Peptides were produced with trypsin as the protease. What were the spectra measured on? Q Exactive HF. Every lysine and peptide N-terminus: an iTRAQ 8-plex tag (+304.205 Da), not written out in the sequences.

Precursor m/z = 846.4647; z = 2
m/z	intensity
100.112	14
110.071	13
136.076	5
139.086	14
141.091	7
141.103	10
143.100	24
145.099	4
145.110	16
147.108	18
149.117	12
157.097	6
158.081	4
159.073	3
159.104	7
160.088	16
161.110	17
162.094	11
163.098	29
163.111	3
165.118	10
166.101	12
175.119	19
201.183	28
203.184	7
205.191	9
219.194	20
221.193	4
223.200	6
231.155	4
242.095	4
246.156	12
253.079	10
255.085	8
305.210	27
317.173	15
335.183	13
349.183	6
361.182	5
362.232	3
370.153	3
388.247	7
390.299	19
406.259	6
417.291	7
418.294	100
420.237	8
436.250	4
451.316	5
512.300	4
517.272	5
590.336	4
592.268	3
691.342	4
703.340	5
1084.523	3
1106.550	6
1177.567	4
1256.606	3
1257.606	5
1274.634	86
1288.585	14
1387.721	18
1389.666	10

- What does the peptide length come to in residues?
  15 amino acid residues.

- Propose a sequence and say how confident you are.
  LPAGATSVVGGESSR
Certainty: very strong

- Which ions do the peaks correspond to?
  175.119 is y1 +R, 349.183 is y3 +SS, 592.268 is y6 +GGE, 691.342 is y7 +V, 1106.550 is y12, 1177.567 is y13 +A, 1274.634 is y14 +P, 418.294 is b1 +L, 1256.606 is y14-18, 1257.606 is y14-17, 390.299 is a1, 305.210 is whole tag